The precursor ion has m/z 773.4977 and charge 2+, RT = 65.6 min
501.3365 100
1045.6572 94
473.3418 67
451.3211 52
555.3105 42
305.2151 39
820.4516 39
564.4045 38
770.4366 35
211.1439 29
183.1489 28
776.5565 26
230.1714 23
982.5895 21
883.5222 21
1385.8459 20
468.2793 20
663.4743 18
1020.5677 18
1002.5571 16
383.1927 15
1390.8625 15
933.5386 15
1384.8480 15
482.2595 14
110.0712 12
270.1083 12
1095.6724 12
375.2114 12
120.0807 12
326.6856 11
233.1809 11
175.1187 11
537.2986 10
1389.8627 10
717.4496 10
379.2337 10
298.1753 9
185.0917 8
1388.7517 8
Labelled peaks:
y1 +K[TMTpro]: 451.3211
y2 +L: 564.4045
y3 +V: 663.4743
y4 +L: 776.5565
y7 +PGD: 1045.6572
b2 +[TMTpro]-PV: 501.3365
b5 +PGD: 770.4366
b6 +L: 883.5222
b7 +V: 982.5895
b8 +L: 1095.6724
a2: 473.3418
int(PGD): 270.1083
int(PGDL): 383.1927
int(PGDLV): 482.2595
intact tag: 305.2151
Peptide call: [TMTpro]-PVPGDLVLK[TMTpro] [0.99]
Calculated monoisotopic mass: 1544.9787 Da
Mass error: +1.4 ppm
Matched intensity: 58%
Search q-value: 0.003
Protein: Pseudouridylate synthase 7 homolog (PUS7, Q96PZ0)
Protein's organism: Homo sapiens
Order taken from the database: P1-V2, P3-D5

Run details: The sample was sourced from Homo sapiens. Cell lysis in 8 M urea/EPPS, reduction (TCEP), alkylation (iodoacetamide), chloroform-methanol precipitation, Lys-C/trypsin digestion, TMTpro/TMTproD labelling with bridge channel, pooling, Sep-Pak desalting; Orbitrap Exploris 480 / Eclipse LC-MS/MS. The sample: material: cells. Cleaved with trypsin. The method of fragmentation was HCD.